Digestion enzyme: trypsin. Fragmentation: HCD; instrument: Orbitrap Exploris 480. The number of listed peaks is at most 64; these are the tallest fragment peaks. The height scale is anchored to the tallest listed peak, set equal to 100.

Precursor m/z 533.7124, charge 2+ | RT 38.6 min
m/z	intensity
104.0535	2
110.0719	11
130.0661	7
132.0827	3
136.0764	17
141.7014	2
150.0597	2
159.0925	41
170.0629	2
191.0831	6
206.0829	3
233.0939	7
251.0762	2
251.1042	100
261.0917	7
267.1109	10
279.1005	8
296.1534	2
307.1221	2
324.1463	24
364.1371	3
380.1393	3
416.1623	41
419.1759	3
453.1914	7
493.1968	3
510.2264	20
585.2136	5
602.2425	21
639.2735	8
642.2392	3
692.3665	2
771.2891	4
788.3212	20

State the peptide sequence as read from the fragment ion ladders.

Precursor at m/z 533.7124 and 2+, hence neutral mass 1065.410 Da.

Stepping through the y ions from the C-terminus, beginning from water plus a proton (19.018):
y1 150.0597: +131.0419 = M
y3 416.1623: +266.1026 = a gap, perhaps E + H
y4 602.2425: +186.0802 = W
Difference between MH+ and the last y ion: 464.18 = an open gap

b series, read from the N-terminus, starting from a proton (1.007):
b2 279.1005: +278.0932 = a gap, perhaps D + Y, or F + M, or M + M(+15.99)
b? 788.3212: +509.2207 = an open gap
MH+ less water exceeds the last b ion by 260.09, corresponding to a gap, perhaps E + M

Given the precursor mass, the b ion at 279.1005 and the y ion at 602.2425 break bonds that are 186.08 apart: W
Given the precursor mass, the b ion at 788.3212 and the y ion at 416.1623 break bonds that are 137.06 apart: H
Given the precursor mass, the b ion at 788.3212 and the y ion at 150.0597 break bonds that are 129.04 apart: E

These singly charged ions give only part of the sequence: [278.0932]WWHEM.

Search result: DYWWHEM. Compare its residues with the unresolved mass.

The gap of 278.0932 is DY, calculated 278.090.
Peptide mass: 1065.401 Da (calculated).

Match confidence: near certain
Marked peaks:
immonium M	104.05
immonium H	110.07
immonium Y	136.08
y_1+	150.06
immonium W	159.09
a_2+	251.10
b_2-H2O+	261.09
int HE	267.11
b_2+	279.10
int WH-CO	296.15
int WH	324.15
y_3+	416.16
int WHE	453.19
int WWH	510.23
y_4+	602.24
int WWHE	639.27
b_5+	788.32